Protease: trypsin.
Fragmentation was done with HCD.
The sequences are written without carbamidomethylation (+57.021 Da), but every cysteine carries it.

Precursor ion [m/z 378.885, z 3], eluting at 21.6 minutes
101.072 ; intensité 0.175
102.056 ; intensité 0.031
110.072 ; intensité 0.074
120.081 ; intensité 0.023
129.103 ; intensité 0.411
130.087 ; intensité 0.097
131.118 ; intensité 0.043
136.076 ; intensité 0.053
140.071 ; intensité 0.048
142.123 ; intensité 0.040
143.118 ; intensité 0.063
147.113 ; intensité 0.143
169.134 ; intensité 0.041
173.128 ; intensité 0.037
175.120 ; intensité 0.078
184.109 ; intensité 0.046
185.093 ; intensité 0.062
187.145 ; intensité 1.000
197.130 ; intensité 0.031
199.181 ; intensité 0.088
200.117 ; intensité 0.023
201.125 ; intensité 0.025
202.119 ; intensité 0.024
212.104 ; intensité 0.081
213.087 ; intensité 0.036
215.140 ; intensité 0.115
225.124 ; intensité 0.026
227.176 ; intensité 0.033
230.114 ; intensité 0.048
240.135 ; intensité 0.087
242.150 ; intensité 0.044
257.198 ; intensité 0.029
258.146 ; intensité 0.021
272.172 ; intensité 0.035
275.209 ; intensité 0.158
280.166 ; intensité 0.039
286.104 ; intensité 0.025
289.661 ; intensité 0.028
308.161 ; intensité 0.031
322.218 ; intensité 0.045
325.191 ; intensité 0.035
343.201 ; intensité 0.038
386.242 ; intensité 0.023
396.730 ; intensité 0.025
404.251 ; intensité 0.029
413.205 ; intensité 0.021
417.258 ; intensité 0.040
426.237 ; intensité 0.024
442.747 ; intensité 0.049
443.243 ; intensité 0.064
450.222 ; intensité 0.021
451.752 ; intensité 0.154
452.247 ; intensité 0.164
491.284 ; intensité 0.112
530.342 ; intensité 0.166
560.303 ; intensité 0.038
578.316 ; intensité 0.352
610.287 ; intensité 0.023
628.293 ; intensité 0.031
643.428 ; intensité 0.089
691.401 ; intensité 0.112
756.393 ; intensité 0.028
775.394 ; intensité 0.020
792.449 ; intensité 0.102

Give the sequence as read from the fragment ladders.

The 3+ precursor ion, m/z 378.885, has neutral mass 1133.633 Da.

Reading the y ions from the C-terminus, with water plus a proton (19.018) as the start:
y1 147.113: +128.095 = K
y2 275.209: +128.096 = K
y3 404.251: +129.042 = E
y4 491.284: +87.033 = S
y5 578.316: +87.032 = S
y6 691.401: +113.085 = L/I
y7 792.449: +101.048 = T
Subtracting the last y ion from MH+: 342.19 = a gap that could be R + W

b ladder, read from the N-terminal end, beginning with a proton (1.007):
b2 215.140: +214.133 = a gap that could be L/I + T
b3 343.201: +128.061 = Q

These singly charged ions give only part of the sequence: <214.133>QTLSSEKK. Each L may be isoleucine.

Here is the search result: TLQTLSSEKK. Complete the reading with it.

214.133 = TL (calculated 214.132)
Total: 1133.629 Da calculated, 1133.633 Da from the precursor.

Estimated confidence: almost certain
What each peak is:
imm Q: 101.072
imm E: 102.056
y1-18: 129.103
y1-17: 130.087
y1: 147.113
int. LS-28: 173.128
a2: 187.145
b2-18: 197.130
int. LS: 201.125
int. QT-28: 202.119
int. QT-18: 212.104
b2: 215.140
int. QT: 230.114
int. EK-18: 240.135
int. LQ: 242.150
y2-18: 257.198
int. EK: 258.146
y2: 275.209
y5^2: 289.661
b3-18: 325.191
b3: 343.201
y3-18: 386.242
y7^2: 396.730
y3: 404.251
b4-18: 426.237
y8-18^2: 451.752
y8-17^2: 452.247
y4: 491.284
y5-18: 560.303
y5: 578.316
y6: 691.401
y7: 792.449